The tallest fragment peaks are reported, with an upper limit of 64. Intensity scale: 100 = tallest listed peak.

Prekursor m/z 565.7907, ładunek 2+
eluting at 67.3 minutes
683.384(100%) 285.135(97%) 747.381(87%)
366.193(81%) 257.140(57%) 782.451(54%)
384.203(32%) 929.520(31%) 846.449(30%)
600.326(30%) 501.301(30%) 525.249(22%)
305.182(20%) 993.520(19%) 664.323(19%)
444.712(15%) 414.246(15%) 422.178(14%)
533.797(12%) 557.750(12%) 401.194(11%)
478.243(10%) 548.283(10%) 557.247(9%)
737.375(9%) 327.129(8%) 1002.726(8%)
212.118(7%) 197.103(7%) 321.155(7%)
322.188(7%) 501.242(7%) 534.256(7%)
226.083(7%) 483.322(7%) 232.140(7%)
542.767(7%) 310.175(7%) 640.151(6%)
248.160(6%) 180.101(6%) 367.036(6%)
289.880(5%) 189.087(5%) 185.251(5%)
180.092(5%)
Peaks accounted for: y4 at 478.243, y7 +PAT at 747.381, y8 +V at 846.449, y9 +F at 993.520, b2 +HF at 285.135, b3 +V at 384.203, y4-CH4SO at 414.246, y7-CH4SO at 683.384, y8-CH4SO at 782.451, y9-CH4SO at 929.520, b3-H2O at 366.193, a2 at 257.140, prec-CH4SO++ at 533.797
Top hit: HFVPATGM[+15.9949]VR
How sure: 0.90
Formula: C50H79N15O13S | Intensity explained: 65% | Bonds covered: 4 of 9 | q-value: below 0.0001 | Taxon: Chlorobaculum tepidum | Neutral mass: 1129.567 Da | Residues whose order the peaks leave open: P4-T6, G7-R10

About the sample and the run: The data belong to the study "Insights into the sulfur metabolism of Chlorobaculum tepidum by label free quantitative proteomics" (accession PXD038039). Material from Chlorobaculum tepidum TLS was analysed. The sample: material: whole cell lysate; time: 40 hours post incubation. Protease used: trypsin. Peptides were fragmented with HCD.